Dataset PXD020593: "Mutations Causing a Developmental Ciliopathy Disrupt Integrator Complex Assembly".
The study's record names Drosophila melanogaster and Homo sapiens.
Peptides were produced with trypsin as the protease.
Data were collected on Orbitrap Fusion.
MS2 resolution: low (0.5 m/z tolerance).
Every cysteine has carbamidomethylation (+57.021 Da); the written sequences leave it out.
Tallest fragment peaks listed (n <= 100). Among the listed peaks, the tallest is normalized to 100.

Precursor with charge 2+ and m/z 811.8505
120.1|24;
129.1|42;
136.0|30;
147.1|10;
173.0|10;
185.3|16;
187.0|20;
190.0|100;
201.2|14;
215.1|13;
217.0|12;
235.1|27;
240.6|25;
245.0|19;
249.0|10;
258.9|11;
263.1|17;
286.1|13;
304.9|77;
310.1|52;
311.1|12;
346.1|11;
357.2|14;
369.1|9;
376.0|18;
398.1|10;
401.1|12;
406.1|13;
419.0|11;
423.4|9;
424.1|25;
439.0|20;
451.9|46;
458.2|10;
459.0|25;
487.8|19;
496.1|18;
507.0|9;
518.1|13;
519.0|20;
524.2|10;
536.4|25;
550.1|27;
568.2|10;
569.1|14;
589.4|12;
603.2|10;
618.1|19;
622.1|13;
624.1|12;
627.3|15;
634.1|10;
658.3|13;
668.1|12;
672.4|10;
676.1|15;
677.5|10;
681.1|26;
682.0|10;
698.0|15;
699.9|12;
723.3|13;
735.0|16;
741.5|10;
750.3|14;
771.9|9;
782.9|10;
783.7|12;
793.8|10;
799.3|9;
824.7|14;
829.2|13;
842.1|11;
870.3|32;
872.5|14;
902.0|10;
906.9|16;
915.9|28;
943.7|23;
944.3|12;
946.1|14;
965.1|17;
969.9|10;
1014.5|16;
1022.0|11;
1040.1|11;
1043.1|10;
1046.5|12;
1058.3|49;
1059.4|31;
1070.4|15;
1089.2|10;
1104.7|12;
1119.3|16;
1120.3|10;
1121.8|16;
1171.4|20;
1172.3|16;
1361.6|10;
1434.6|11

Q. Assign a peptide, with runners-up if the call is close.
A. (ac)-M(ox)DFIDDFIEEYK
How sure: secure, 99%

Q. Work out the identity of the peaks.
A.
  120.1 imm F
  129.1 y1-H2O
  136.0 imm Y
  147.1 y1
  190.0 b1
  304.9 b2
  310.1 y2
  424.1 a3
  439.0 y3
  451.9 b3
  568.2 y4
  681.1 y5
  682.0 y5 13C
  1058.3 y8
  1059.4 y8 13C
  1171.4 y9
  1172.3 y9 13C